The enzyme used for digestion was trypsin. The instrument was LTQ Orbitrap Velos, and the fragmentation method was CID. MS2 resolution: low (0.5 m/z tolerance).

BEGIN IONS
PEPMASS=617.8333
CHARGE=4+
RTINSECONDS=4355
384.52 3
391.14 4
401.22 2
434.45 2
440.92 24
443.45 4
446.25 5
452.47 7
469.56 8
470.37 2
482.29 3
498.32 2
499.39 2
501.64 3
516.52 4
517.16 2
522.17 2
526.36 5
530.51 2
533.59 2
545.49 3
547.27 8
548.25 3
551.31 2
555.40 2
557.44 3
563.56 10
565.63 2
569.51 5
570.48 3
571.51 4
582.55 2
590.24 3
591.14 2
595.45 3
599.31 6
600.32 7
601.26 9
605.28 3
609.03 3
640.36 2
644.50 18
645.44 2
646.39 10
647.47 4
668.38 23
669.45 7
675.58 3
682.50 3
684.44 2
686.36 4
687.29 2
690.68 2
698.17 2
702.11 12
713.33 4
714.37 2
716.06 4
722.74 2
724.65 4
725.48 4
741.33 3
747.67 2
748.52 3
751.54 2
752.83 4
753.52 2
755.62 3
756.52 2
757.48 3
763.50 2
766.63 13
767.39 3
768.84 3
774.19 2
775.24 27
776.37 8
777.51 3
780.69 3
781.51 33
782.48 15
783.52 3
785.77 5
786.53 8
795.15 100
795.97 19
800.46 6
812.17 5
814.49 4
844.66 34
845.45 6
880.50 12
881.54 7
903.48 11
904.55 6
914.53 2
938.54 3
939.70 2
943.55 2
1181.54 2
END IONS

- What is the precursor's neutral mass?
  2467.304 Da; that is (m/z − 1.00728) times 4.

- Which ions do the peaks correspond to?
  m/z 446.25: y4
m/z 547.27: y5 +T
m/z 646.39: y6 +V
m/z 903.48: y8 +QE
m/z 644.50: y12 2+
m/z 702.11: y13 2+ +D
m/z 766.63: y14 2+ +E
m/z 795.15: y15 2+ +G
m/z 844.66: y16 2+ +V
m/z 498.32: b5
m/z 668.38: b7 +GL
m/z 781.51: b8 +L
m/z 880.50: b9 +V
m/z 440.92: b9 2+
m/z 1181.54: b12 +GED
m/z 763.50: b8-H2O
m/z 548.25: y5 13C
m/z 647.47: y6 13C
m/z 669.45: b7 13C
m/z 782.48: b8 13C
m/z 881.54: b9 13C
m/z 904.55: y8 13C

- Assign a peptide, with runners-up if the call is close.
  VLVADGLLVGEDPTSVQEVTDLAK - 99%

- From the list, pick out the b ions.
  b5, b7, b8, b9 and b12.